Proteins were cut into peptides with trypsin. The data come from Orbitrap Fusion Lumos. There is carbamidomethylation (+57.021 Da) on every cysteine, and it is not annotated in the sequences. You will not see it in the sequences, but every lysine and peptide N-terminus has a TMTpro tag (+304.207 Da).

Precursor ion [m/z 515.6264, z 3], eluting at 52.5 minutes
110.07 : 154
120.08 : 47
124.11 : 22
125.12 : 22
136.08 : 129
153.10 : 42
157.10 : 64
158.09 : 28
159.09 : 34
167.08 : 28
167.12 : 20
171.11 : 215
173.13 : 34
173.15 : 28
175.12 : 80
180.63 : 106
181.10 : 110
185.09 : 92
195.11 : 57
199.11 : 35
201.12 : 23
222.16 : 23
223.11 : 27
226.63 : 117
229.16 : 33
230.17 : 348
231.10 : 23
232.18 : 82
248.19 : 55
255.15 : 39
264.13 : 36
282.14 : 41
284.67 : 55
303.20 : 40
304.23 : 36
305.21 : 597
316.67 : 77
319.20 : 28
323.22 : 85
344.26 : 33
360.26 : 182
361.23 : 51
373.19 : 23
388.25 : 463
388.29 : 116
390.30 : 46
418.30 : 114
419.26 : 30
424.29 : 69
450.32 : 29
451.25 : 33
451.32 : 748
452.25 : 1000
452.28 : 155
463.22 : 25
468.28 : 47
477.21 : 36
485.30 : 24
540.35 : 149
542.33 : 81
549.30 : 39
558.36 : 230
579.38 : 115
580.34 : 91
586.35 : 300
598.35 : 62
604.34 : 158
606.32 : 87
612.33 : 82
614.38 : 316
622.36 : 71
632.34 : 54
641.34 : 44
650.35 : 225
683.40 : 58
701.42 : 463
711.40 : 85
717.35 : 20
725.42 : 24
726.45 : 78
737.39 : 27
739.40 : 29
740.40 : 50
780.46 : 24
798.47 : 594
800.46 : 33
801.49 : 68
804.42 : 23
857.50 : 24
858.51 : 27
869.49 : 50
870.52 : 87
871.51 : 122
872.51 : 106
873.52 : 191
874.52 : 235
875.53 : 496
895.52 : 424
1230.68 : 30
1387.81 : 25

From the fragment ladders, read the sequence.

Precursor m/z 515.6264, charge 3+, neutral mass 1543.857 Da.

Series: y; read from: C-terminus; start: water plus a proton (19.018):
y1 451.32: +432.30 = K(+304.21)
y2 614.38: +163.06 = Y
y3 701.42: +87.04 = S
y4 798.47: +97.05 = P
y5 895.52: +97.05 = P
Last y ion to MH+: 649.34 = residues left unassigned

Reading from the N-terminal end, the b series starts at a proton (1.007):
b1 452.25: +451.24 = M(+15.99) with the terminal +304.21
b2 549.30: +97.05 = P
b3 650.35: +101.05 = T

The assignment is M(+15.99)PTPPSYK, and calculation gives its mass as 1543.857 Da.

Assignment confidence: high
Matched peaks: 451.32 (y1) | 614.38 (y2) | 701.42 (y3) | 798.47 (y4) | 895.52 (y5) | 452.25 (b1) | 549.30 (b2) | 650.35 (b3) | 683.40 (y3-H2O) | 780.46 (y4-H2O) | 485.30 (b2-CH4SO) | 586.35 (b3-CH4SO) | 632.34 (b3-H2O) | 622.36 (a3) | 282.14 (internal PPS) | 136.08 (immonium Y) | 305.21 (intact tag)